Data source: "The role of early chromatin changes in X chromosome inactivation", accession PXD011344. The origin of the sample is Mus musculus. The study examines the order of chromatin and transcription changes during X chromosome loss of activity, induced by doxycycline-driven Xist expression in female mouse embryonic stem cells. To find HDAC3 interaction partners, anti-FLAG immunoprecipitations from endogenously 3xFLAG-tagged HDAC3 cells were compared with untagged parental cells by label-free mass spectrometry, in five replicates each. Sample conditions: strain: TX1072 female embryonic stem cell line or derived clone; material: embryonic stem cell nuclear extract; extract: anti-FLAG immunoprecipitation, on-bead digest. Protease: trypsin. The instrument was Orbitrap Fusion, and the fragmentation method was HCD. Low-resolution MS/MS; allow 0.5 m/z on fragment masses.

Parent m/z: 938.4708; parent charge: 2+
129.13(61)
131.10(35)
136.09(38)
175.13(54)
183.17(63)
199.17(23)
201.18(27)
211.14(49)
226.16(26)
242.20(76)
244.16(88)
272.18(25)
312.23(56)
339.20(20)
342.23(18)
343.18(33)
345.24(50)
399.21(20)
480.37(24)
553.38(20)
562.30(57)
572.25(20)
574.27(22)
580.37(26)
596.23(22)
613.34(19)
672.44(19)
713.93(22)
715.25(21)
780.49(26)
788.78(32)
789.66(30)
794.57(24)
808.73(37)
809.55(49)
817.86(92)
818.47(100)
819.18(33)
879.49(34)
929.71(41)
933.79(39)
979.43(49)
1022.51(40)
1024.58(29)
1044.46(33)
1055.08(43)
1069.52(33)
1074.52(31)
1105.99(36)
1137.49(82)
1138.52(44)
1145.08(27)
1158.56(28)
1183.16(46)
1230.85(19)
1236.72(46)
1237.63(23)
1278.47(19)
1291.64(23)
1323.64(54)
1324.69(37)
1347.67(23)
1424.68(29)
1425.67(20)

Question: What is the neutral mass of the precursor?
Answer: A neutral mass of 1874.927 Da follows from (m/z − 1.00728) × 2.

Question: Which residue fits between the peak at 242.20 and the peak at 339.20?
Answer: Observed difference: 97.00. Matching residue: proline (P). Residue mass: 97.05.

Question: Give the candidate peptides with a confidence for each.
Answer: LQPLTSVDSDNDFVTPK (almost certain)

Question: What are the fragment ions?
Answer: {"817.86": "y15++", "244.16": "y2+", "1137.49": "y10+", "242.20": "b2+", "129.13": "y1-H2O+", "1323.64": "y12+", "345.24": "y3+", "1236.72": "y11+", "1138.52": "y10+ isotope", "929.71": "precursor-H2O++", "1022.51": "y9+", "1324.69": "y12+ isotope", "1424.68": "y13+", "226.16": "y2-H2O+", "1237.63": "y11+ isotope", "574.27": "y5-NH3+", "1425.67": "y13+ isotope", "339.20": "b3+", "553.38": "b5+"}

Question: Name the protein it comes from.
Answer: Condensin complex subunit 1 (Ncapd2, Q8K2Z4), residues 1315 to 1331.

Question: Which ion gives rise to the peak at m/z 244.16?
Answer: m/z 244.16 is labelled y2+, which refers to the last 2 residues (PK), charge 1+.

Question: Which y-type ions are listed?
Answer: y2, y3, y9, y10, y11, y12, y13 and y15.

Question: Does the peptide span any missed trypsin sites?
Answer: No, none.